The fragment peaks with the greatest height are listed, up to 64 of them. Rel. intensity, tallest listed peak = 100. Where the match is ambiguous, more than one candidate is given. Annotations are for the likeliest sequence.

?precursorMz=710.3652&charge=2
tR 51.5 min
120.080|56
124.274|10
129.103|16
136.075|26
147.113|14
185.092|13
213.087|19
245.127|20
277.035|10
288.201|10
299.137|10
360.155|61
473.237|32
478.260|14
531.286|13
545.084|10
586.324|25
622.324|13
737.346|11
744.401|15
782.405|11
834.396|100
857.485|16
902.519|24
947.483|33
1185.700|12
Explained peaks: 834.396: y8; 360.155: b3; 120.080: immonium F; 947.483: y9; 473.237: b4; 586.324: b5; 245.127: int. PF; 213.087: b2; 129.103: y1-H2O; 147.113: y1; 185.092: a2; 622.324: y6; 737.346: y7
Suggested sequence: DPFLLPDGSPSFK
Reliability: highly likely, 90%
Could also be: none
Calculated monoisotopic mass: 1418.7082 Da
Error: +5.4 ppm
Share of listed intensity explained: 69%
From protein: RRM domain-containing protein (hrpl-1, Q95QR5)
Neutral mass: 1418.716 Da
Order not fixed by the main ion series: D1-P2, G8-F12

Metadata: Biological source: Caenorhabditis elegans. Sample details: material: embryos; treatment: heat stress (26 °C); extract: GFP-Trap immunoprecipitation. Protease for the digest: trypsin. MS/MS on Orbitrap Exploris 480, fragmentation by HCD.